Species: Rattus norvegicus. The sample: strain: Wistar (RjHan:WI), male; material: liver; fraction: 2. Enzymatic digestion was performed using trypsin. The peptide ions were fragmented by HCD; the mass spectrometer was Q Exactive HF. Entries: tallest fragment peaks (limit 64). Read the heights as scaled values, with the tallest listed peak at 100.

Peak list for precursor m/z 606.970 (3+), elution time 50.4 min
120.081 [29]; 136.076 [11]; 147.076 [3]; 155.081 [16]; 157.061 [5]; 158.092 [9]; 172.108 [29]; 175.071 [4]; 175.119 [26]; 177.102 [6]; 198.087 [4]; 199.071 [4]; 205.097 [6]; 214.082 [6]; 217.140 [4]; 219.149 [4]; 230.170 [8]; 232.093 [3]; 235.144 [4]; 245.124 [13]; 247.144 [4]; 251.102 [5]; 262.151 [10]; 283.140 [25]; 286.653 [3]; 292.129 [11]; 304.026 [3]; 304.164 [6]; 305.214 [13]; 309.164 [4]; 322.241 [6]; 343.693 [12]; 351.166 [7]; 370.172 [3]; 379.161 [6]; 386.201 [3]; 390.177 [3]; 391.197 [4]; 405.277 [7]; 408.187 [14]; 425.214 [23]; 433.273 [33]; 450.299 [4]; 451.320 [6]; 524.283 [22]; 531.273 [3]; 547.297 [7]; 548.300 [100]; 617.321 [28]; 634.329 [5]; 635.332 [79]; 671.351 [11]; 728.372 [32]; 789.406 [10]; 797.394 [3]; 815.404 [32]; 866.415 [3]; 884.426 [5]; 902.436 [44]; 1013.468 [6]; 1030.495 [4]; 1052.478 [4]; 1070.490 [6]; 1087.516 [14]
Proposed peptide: [TMTpro]-QDSPGQSSGFVYSR
Match confidence: secure
Close rivals: nothing close
Elemental formula: C72[13C]7H120N20[15N]2O27; Theoretical neutral mass: 1817.8869 Da; Matched intensity: 85%; Bond coverage: 13 of 13; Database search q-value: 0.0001; From protein: Cystathionine gamma-lyase (Cth, P18757); Location: 48-61; Observed mass: 1817.888 Da; Residues the ladder does not order: none
Fragment assignments: 120.08 = immonium F; 136.08 = immonium Y; 147.08 = internal SS-CO; 155.08 = internal PG; 157.06 = internal SS-H2O; 158.09 = y1-NH3; 175.07 = internal SS; 175.12 = y1; 177.10 = internal GF-CO; 205.10 = internal GF; 214.08 = internal SSG-H2O; 219.15 = internal FV-CO; 232.09 = internal SSG; 245.12 = y2-NH3; 247.14 = internal FV; 251.10 = internal YS; 262.15 = y2; 283.14 = internal PGQ; 292.13 = internal SGF; 304.16 = internal GFV; 305.21 = tag ion; 370.17 = internal SPGQ; 379.16 = internal SSGF; 391.20 = internal SGFV; 405.28 = a1; 408.19 = y3-NH3; 425.21 = y3; 433.27 = b1; 524.28 = y4; 531.27 = b2-NH3; 548.30 = b2; 617.32 = b3-H2O; 635.33 = b3; 671.35 = y5; 728.37 = y6; 789.41 = b5; 797.39 = y7-H2O; 815.40 = y7; 884.43 = y8-H2O; 902.44 = y8; 1013.47 = y9-NH3; 1030.50 = y9; 1070.49 = y10-NH3; 1087.52 = y10